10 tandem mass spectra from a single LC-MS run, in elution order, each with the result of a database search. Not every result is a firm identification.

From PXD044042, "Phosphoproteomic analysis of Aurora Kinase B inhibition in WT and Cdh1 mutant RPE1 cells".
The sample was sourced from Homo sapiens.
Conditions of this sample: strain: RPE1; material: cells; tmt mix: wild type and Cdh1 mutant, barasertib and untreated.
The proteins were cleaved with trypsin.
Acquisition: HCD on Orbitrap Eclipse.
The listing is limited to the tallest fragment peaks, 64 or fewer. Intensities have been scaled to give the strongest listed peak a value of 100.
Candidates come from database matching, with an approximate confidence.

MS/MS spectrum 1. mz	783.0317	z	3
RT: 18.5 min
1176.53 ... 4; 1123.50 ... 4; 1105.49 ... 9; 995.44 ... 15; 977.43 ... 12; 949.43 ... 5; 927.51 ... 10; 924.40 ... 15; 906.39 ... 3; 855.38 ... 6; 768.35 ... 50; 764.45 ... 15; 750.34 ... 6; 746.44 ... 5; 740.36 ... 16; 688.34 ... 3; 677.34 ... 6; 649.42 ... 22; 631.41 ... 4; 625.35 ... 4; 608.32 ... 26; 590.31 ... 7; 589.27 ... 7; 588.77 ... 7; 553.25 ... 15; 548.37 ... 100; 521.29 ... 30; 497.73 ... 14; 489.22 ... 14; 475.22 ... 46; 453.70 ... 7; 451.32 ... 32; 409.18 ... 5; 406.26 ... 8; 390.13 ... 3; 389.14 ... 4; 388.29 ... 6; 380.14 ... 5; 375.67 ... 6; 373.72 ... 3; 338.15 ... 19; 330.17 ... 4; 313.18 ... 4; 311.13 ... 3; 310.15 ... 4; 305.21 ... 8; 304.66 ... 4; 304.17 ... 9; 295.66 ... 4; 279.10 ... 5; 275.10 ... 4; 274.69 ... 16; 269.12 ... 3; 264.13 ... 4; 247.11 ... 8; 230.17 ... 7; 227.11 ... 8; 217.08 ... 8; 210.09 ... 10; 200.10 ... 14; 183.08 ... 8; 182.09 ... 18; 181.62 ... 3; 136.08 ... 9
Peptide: [TMTpro]-TDSC[Carbamidomethyl]SS[Phospho]AQAQYDTPK[TMTpro]
P(correct): 98%
Peak annotations: 136.08 (immonium Y) | 200.10 (int AQ) | 217.08 (int DT) | 274.69 (y(2) 2+) | 279.10 (int YD) | 305.21 (cleaved tag) | 373.72 (y(4)-H2O 2+) | 380.14 (int YDT) | 406.26 (b(1)) | 451.32 (y(1)) | 521.29 (b(2)) | 548.37 (y(2)) | 590.31 (b(3)-H2O) | 608.32 (b(3)) | 631.41 (y(3)-H2O) | 649.42 (y(3)) | 740.36 (a(4)) | 746.44 (y(4)-H2O) | 750.34 (b(4)-H2O) | 764.45 (y(4)) | 768.35 (b(4)) | 855.38 (b(5)) | 924.40 (b(6)-H3PO4) | 927.51 (y(5)) | 995.44 (b(7)-H3PO4) | 1123.50 (b(8)-H3PO4)

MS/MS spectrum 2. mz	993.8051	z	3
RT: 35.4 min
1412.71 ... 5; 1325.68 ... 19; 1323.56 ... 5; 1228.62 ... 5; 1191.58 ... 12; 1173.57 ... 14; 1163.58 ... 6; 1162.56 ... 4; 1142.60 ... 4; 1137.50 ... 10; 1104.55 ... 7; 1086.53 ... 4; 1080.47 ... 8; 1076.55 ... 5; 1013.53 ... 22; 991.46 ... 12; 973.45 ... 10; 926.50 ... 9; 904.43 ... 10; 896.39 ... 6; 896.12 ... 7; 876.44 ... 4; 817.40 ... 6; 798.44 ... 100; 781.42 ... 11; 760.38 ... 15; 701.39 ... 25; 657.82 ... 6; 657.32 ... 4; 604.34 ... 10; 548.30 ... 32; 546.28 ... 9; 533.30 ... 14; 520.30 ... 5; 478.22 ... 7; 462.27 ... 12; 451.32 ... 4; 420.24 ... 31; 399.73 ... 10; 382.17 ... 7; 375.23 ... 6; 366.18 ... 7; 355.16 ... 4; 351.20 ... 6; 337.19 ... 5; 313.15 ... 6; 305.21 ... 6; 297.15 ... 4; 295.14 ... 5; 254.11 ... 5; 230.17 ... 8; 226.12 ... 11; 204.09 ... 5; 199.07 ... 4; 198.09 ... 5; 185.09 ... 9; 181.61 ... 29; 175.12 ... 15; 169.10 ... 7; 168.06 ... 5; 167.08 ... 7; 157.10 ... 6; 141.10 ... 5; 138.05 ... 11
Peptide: [TMTpro]-DQPDGSSLSPAQS[Phospho]PSQSQPPAASSLR
P(correct): 80%
Other candidates: [TMTpro]-DQPDGSSLS[Phospho]PAQSPSQSQPPAASSLR 20%
The site of the modification is ambiguous.
Peak annotations, taking the likeliest candidate: 141.10 (int PA-CO) | 157.10 (int SP-CO) | 167.08 (int SP-H2O) | 169.10 (int PA) | 175.12 (y(1)) | 185.09 (int SP) | 226.12 (int QP) | 295.14 (int PSQ-H2O) | 297.15 (int PAQ) | 305.21 (cleaved tag) | 313.15 (int PSQ) | 337.19 (int PPAA) | 351.20 (y(7) 2+) | 375.23 (y(3)) | 399.73 (y(8) 2+) | 420.24 (b(1)) | 462.27 (y(4)) | 520.30 (a(2)) | 533.30 (y(5)) | 548.30 (b(2)) | 604.34 (y(6)) | 701.39 (y(7)) | 760.38 (b(4)) | 781.42 (y(8)-NH3) | 798.44 (y(8)) | 817.40 (b(5)) | 876.44 (a(6)) | 904.43 (b(6)) | 926.50 (y(9)) | 973.45 (b(7)-H2O) | 991.46 (b(7)) | 1013.53 (y(10)) | 1076.55 (a(8)) | 1086.53 (b(8)-H2O) | 1104.55 (b(8)) | 1163.58 (a(9)) | 1173.57 (b(9)-H2O) | 1191.58 (b(9)) | 1228.62 (y(12)) | 1325.68 (y(13))

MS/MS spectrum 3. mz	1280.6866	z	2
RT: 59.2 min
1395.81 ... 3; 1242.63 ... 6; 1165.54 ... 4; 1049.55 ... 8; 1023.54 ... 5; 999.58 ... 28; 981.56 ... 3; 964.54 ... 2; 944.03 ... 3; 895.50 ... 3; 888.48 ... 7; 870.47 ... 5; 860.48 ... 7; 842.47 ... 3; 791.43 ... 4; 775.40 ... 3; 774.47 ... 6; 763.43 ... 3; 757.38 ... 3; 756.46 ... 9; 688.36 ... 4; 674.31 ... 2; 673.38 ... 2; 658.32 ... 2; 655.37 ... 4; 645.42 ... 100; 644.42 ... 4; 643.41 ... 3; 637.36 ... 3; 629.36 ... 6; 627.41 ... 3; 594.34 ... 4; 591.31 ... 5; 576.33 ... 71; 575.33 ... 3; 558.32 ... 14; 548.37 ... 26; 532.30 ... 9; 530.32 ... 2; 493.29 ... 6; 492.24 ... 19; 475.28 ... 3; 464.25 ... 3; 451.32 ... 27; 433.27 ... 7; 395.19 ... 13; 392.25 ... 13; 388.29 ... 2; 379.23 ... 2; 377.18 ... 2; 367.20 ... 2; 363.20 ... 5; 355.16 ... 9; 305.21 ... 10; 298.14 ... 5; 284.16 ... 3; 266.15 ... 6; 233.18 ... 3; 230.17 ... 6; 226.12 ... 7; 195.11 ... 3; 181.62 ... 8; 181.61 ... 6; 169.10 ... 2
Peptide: [TMTpro]-STT[Phospho]PPPAEPVSLPQEPPK[TMTpro]
P(correct): 98%
Peak annotations: 169.10 (int PA) | 195.11 (int PP) | 226.12 (int PQ) | 266.15 (int PPA) | 284.16 (int PVS) | 298.14 (int PAE) | 305.21 (cleaved tag) | 355.16 (int PQE) | 363.20 (int PPPA) | 392.25 (b(1)) | 395.19 (int PPAE) | 451.32 (y(1)) | 475.28 (b(2)-H2O) | 492.24 (int PPPAE) | 493.29 (b(2)) | 548.37 (y(2)) | 576.33 (b(3)-H3PO4) | 591.31 (int PPAEPV) | 627.41 (y(3)-H2O) | 645.42 (y(3)) | 673.38 (b(4)-H3PO4) | 674.31 (b(3)) | 756.46 (y(4)-H2O) | 774.47 (y(4)) | 895.50 (y(14) 2+) | 944.03 (y(15) 2+) | 981.56 (y(6)-H2O) | 999.58 (y(6)) | 1165.54 (b(8)) | 1395.81 (y(10))

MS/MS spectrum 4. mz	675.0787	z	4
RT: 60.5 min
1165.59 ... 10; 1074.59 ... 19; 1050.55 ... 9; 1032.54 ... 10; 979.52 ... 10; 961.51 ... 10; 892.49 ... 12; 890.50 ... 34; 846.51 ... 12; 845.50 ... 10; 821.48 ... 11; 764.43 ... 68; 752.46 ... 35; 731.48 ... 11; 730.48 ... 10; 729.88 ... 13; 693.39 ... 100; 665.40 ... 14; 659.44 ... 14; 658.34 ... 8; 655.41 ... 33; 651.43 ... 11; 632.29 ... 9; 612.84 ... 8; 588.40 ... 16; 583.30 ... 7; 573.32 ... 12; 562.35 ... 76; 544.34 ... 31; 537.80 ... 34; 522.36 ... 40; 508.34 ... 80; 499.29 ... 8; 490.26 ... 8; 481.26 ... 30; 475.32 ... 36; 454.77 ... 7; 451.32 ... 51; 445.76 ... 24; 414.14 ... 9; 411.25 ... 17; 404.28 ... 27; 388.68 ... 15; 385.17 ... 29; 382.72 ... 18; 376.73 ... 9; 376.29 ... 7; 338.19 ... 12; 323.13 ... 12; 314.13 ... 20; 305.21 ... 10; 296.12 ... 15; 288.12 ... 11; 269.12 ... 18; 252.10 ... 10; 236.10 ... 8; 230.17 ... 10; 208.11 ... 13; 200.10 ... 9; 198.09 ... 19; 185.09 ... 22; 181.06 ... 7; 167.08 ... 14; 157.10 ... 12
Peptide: [TMTpro]-VASMAQSAPSEAPSC[Carbamidomethyl]S[Phospho]PFGK[TMTpro]
P(correct): 98%
Peak annotations: 157.10 (int PS-CO) | 167.08 (int PS-H2O) | 185.09 (int PS) | 200.10 (int AQ) | 288.12 (int SEA) | 296.12 (int PSE-H2O) | 305.21 (cleaved tag) | 314.13 (int PSE) | 376.29 (a(1)) | 376.73 (y(4) 2+) | 385.17 (int APSE) | 404.28 (b(1)) | 411.25 (y(5)-H3PO4 2+) | 451.32 (y(1)) | 475.32 (b(2)) | 508.34 (y(2)) | 544.34 (b(3)-H2O) | 562.35 (b(3)) | 583.30 (y(8)-H3PO4 2+) | 632.29 (y(8) 2+) | 655.41 (y(3)) | 665.40 (a(4)) | 693.39 (b(4)) | 752.46 (y(4)) | 764.43 (b(5)) | 821.48 (y(5)-H3PO4) | 892.49 (b(6)) | 961.51 (b(7)-H2O) | 979.52 (b(7)) | 1032.54 (b(8)-H2O) | 1050.55 (b(8)) | 1165.59 (y(8)-H3PO4)

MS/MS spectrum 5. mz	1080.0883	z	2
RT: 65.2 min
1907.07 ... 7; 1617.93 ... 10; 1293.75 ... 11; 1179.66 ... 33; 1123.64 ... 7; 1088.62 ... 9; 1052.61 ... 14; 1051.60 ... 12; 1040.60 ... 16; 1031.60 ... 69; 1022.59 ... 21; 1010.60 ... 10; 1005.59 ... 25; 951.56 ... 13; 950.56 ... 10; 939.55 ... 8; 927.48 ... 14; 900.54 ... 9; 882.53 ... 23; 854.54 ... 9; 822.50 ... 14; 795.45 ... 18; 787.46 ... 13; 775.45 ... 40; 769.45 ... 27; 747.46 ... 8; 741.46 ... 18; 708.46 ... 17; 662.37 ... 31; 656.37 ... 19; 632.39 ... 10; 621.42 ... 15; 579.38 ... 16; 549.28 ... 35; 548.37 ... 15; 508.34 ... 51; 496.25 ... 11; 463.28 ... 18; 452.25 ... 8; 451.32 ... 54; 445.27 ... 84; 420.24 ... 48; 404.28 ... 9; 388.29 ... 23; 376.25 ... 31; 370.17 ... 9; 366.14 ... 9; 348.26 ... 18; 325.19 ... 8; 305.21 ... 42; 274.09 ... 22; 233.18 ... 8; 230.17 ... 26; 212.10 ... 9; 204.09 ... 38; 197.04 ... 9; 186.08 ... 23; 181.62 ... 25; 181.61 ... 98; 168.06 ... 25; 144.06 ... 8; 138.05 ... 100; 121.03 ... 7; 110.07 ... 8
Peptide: [TMTpro]-AS[Phospho]PNLIGATGANSLGK[TMTpro]
P(correct): 99%
Peak annotations: 305.21 (cleaved tag) | 325.19 (int PNL) | 348.26 (a(1)) | 376.25 (b(1)) | 445.27 (b(2)-H3PO4) | 451.32 (y(1)) | 508.34 (y(2)) | 621.42 (y(3)) | 656.37 (b(4)-H3PO4) | 708.46 (y(4)) | 769.45 (b(5)-H3PO4) | 822.50 (y(5)) | 882.53 (b(6)-H3PO4) | 939.55 (b(7)-H3PO4) | 950.56 (y(7)) | 1010.60 (b(8)-H3PO4) | 1051.60 (y(8)) | 1052.61 (y(8) isotope) | 1179.66 (y(10))

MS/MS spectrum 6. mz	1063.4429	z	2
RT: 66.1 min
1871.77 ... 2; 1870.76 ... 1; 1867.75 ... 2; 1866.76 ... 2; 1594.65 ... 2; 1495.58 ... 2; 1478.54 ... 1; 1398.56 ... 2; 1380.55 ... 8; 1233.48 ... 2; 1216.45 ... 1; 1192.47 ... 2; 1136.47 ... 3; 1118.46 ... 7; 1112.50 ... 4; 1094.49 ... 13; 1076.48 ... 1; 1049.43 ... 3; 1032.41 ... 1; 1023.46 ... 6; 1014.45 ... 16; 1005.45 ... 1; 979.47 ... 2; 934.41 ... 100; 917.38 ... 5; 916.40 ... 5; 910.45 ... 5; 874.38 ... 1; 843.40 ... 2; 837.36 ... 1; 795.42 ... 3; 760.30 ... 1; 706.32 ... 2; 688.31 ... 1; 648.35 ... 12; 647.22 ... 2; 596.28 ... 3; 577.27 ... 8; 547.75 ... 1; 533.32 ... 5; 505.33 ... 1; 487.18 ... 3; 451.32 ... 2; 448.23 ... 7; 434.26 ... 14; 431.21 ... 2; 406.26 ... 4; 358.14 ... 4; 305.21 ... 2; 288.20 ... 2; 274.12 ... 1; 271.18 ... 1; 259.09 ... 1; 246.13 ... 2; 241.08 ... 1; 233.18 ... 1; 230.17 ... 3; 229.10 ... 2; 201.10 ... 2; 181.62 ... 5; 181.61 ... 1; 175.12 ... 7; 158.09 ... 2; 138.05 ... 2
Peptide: [TMTpro]-EVDFDS[Phospho]DPMEEC[Carbamidomethyl]LR
P(correct): 99%
Peak annotations: 158.09 (y(1)-NH3) | 175.12 (y(1)) | 201.10 (int PM-CO) | 229.10 (int PM) | 241.08 (int EE-H2O) | 246.13 (int C[Carbamidomethyl]L-CO) | 259.09 (int EE) | 271.18 (y(2)-NH3) | 274.12 (int C[Carbamidomethyl]L) | 288.20 (y(2)) | 305.21 (cleaved tag) | 358.14 (int PME) | 406.26 (a(1)) | 431.21 (y(3)-NH3) | 434.26 (b(1)) | 448.23 (y(3)) | 487.18 (int PMEE) | 505.33 (a(2)) | 533.32 (b(2)) | 577.27 (y(4)) | 647.22 (int PMEEC[Carbamidomethyl]) | 648.35 (b(3)) | 688.31 (y(5)-H2O) | 706.32 (y(5)) | 760.30 (int PMEEC[Carbamidomethyl]L) | 795.42 (b(4)) | 837.36 (y(6)) | 910.45 (b(5)) | 916.40 (y(7)-H2O) | 917.38 (y(7)-NH3) | 934.41 (y(7)) | 979.47 (b(6)-H3PO4) | 1014.45 (precursor-H3PO4 2+) | 1032.41 (y(8)-NH3) | 1049.43 (y(8)) | 1094.49 (b(7)-H3PO4) | 1118.46 (y(9)-H3PO4) | 1192.47 (b(7)) | 1233.48 (y(10)-H3PO4) | 1380.55 (y(11)-H3PO4) | 1478.54 (y(11)) | 1495.58 (y(12)-H3PO4) | 1594.65 (y(13)-H3PO4)

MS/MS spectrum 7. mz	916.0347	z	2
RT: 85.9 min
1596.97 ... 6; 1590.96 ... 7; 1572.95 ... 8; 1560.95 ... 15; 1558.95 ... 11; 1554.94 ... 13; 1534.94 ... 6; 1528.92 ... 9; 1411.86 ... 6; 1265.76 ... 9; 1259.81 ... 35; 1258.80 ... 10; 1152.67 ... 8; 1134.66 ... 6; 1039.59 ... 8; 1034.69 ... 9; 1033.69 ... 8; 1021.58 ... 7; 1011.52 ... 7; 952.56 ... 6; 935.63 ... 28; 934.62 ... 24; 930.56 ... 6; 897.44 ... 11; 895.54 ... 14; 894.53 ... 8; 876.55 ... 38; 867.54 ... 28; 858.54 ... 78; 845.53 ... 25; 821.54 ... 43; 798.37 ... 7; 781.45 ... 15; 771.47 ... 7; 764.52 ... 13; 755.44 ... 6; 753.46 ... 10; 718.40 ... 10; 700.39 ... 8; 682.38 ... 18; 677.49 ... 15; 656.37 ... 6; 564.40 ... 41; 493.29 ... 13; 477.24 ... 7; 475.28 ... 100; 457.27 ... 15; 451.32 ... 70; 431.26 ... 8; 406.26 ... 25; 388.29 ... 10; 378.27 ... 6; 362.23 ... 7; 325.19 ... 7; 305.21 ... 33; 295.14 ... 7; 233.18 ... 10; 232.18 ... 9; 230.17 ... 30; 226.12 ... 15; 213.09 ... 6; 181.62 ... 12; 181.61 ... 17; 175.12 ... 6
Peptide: [TMTpro]-TS[Phospho]PQVLGSILK[TMTpro]
P(correct): 99%
Peak annotations: 305.21 (cleaved tag) | 325.19 (int PQV) | 378.27 (a(1)) | 406.26 (b(1)) | 451.32 (y(1)) | 475.28 (b(2)-H3PO4) | 564.40 (y(2)) | 677.49 (y(3)) | 700.39 (b(4)-H3PO4) | 764.52 (y(4)) | 798.37 (b(4)) | 821.54 (y(5)) | 897.44 (b(5)) | 934.62 (y(6)) | 935.63 (y(6) isotope) | 1033.69 (y(7)) | 1034.69 (y(7) isotope) | 1258.80 (y(9))

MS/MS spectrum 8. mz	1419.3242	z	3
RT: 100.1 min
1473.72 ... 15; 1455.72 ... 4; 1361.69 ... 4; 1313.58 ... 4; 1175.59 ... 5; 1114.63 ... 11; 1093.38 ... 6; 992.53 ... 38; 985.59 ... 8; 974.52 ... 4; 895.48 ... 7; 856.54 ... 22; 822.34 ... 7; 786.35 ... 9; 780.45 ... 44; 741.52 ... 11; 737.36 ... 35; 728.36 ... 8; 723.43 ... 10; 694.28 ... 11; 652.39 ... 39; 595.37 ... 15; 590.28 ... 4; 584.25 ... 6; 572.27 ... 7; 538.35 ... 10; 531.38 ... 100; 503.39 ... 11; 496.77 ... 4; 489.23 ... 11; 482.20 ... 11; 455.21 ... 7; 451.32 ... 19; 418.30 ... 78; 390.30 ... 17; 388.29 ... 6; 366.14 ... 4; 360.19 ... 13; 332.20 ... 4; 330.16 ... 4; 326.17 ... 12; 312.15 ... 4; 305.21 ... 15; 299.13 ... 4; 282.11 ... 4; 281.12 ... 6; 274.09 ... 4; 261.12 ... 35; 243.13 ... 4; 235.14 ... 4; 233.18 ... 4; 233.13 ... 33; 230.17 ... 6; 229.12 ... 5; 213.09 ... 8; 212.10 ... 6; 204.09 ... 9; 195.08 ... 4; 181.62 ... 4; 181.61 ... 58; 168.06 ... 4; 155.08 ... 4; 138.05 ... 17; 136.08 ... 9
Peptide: [TMTpro]-LIPLDEEC[Carbamidomethyl]SM[Oxidation]DETPYVETLEPGGSGGS[Phospho]PDGAGGSK[TMTpro]
P(correct): 95%
Peak annotations: 136.08 (immonium Y) | 155.08 (int PG) | 212.10 (int PGG) | 213.09 (int PD) | 229.12 (int LD) | 233.13 (int PY-CO) | 243.13 (int LE) | 261.12 (int PY) | 299.13 (int PGGS) | 305.21 (cleaved tag) | 312.15 (int VET-H2O) | 326.17 (int PLD) | 330.16 (int VET) | 360.19 (int PYV) | 390.30 (a(1)) | 418.30 (b(1)) | 451.32 (y(1)) | 455.21 (int PLDE) | 489.23 (int PYVE) | 496.77 (y(8) 2+) | 503.39 (a(2)) | 531.38 (b(2)) | 538.35 (y(2)) | 584.25 (int PLDEE) | 590.28 (int PYVET) | 595.37 (y(3)) | 652.39 (y(4)) | 723.43 (y(5)) | 737.36 (y(15)-H3PO4 2+) | 741.52 (b(4)) | 780.45 (y(6)) | 786.35 (y(15) 2+) | 856.54 (b(5)) | 895.48 (y(7)) | 974.52 (y(8)-H2O) | 985.59 (b(6)) | 992.53 (y(8)) | 1114.63 (b(7)) | 1175.59 (y(11)-H3PO4) | 1361.69 (b(9)) | 1473.72 (y(15)-H3PO4)

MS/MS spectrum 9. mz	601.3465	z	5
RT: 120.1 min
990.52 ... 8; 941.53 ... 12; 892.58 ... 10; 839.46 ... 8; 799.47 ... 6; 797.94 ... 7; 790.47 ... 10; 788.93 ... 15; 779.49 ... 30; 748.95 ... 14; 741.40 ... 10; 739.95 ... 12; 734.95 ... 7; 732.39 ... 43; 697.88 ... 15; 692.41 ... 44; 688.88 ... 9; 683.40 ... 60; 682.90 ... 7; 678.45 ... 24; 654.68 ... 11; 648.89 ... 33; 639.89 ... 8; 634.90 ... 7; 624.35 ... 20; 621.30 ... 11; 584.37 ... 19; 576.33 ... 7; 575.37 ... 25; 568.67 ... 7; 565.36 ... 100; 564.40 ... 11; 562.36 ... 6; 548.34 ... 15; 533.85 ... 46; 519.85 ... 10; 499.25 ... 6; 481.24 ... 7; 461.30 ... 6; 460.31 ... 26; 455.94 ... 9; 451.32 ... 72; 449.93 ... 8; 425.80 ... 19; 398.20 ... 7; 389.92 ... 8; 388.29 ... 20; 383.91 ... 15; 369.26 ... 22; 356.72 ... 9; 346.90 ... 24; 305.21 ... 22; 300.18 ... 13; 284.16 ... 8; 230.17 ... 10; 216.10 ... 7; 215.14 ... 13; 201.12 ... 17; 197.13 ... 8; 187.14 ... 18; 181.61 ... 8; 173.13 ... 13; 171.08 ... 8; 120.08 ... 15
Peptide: [TMTpro]-K[TMTpro]LS[Phospho]FTESLTSGASLLTLNK[TMTpro]
P(correct): 98%
Peak annotations: 120.08 (immonium F) | 173.13 (int SL-CO) | 187.14 (int LT-CO) | 197.13 (int LT-H2O) | 201.12 (int SL) | 215.14 (int LT) | 216.10 (int SGA) | 305.21 (cleaved tag) | 369.26 (b(1) 2+) | 425.80 (b(2) 2+) | 451.32 (y(1)) | 460.31 (b(3)-H3PO4 2+) | 533.85 (b(4)-H3PO4 2+) | 548.34 (y(2)-NH3) | 565.36 (y(2)) | 584.37 (b(5)-H3PO4 2+) | 624.35 (b(5)-H2O 2+) | 648.89 (b(6)-H3PO4 2+) | 678.45 (y(3)) | 688.88 (b(6)-H2O 2+) | 692.41 (b(7)-H3PO4 2+) | 697.88 (b(6) 2+) | 732.39 (b(7)-H2O 2+) | 741.40 (b(7) 2+) | 748.95 (b(8)-H3PO4 2+) | 779.49 (y(4)) | 788.93 (b(8)-H2O 2+) | 797.94 (b(8) 2+) | 799.47 (b(9)-H3PO4 2+) | 839.46 (b(9)-H2O 2+) | 892.58 (y(5)) | 990.52 (b(13)-H2O 2+)

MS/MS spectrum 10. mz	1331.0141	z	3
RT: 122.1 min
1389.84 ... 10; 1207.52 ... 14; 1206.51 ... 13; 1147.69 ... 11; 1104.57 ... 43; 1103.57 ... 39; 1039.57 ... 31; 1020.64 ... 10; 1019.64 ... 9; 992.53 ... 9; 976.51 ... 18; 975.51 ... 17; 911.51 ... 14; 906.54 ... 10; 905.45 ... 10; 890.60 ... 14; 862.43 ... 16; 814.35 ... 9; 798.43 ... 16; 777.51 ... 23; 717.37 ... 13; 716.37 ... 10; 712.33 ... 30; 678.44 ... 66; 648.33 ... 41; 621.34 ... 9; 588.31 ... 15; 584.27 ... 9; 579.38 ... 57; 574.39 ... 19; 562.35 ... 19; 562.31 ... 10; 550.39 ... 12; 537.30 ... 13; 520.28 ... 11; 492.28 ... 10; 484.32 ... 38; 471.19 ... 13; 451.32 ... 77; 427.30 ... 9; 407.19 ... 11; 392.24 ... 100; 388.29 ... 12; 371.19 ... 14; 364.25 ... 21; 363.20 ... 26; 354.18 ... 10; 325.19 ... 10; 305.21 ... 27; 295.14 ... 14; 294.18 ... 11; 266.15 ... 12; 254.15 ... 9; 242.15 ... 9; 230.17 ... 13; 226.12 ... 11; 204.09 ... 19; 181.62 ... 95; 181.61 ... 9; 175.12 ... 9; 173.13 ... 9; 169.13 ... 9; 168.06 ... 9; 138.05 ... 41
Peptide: [TMTpro]-SPPM[Oxidation]ELQPPVS[Phospho]PQQSEC[Carbamidomethyl]NPVGALQELVVQK[TMTpro]
P(correct): 80%
Other candidates: [TMTpro]-SPPM[Oxidation]ELQPPVSPQQS[Phospho]EC[Carbamidomethyl]NPVGALQELVVQK[TMTpro] 10%
The site of the modification is ambiguous.
Peak annotations, taking the likeliest candidate: 242.15 (int GAL) | 254.15 (int PVG) | 294.18 (int PPV) | 305.21 (cleaved tag) | 325.19 (int PVGA) | 354.18 (int PQQ) | 364.25 (a(1)) | 371.19 (int ELQ) | 392.24 (b(1)) | 451.32 (y(1)) | 471.19 (int PPM[Oxidation]E) | 562.35 (y(2)-NH3) | 579.38 (y(2)) | 584.27 (int PPM[Oxidation]EL) | 678.44 (y(3)) | 712.33 (int PPM[Oxidation]ELQ) | 777.51 (y(4)) | 798.43 (b(5)-CH4SO) | 862.43 (b(5)) | 890.60 (y(5)) | 911.51 (b(6)-CH4SO) | 975.51 (b(6)) | 976.51 (b(6) isotope) | 1019.64 (y(6)) | 1020.64 (y(6) isotope) | 1039.57 (b(7)-CH4SO) | 1103.57 (b(7)) | 1104.57 (b(7) isotope) | 1147.69 (y(7))